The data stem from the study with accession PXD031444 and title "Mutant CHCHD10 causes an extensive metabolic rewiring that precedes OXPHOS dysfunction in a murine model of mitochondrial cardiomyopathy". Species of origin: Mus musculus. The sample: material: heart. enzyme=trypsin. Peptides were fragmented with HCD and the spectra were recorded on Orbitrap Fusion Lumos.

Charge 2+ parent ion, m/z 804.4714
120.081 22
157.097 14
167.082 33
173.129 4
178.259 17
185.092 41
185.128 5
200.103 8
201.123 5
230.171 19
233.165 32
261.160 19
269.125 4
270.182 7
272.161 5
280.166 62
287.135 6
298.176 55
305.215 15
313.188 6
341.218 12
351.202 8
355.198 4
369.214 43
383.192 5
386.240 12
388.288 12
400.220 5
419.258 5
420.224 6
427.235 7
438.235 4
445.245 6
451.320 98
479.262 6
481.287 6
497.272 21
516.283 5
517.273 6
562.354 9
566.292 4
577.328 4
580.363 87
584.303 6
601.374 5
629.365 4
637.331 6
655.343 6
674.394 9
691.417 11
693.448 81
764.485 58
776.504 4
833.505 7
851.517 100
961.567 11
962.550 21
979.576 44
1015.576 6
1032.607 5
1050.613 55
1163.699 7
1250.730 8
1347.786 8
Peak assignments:
mz,ion
120.08,immonium F
157.10,int PS-CO
167.08,int PS-H2O
173.13,int SL-CO
185.09,int PS
185.13,int LA
200.10,int AQ
201.12,int SL
233.17,a2
261.16,b2
269.13,int AQS-H2O
272.16,int SLA
280.17,int LPS-H2O
287.14,int AQS
298.18,int LPS
305.22,tag ion
313.19,int LAQ
369.21,int PSLA
400.22,int SLAQ
427.24,b4-H2O
445.25,b4
451.32,y1
481.29,y6-H2O(2+)
497.27,int PSLAQ
562.35,y2-H2O
580.36,y2
584.30,int PSLAQS
601.37,a6
629.37,b6
674.39,y10(2+)
693.45,y3
764.49,y4
833.51,y5-H2O
851.52,y5
961.57,y6-H2O
962.55,y6-NH3
979.58,y6
1032.61,y7-H2O
1050.61,y7
1163.70,y8
1250.73,y9
1347.79,y10
Putative peptide: FLPSLAQSALEK(tmtpro) - confident
PTMs: a TMTpro tag on K12 | Theoretical neutral mass: 1606.9255 Da | Precursor mass error: +1.7 ppm | Intensity explained: 86% | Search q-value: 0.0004 | Protein match: von Willebrand factor A domain-containing protein 8 (Vwa8, Q8CC88) | Location: 688-699 | Organism: Mus musculus | Neutral mass: 1606.928 Da | Stretches of unproven order: F1-L2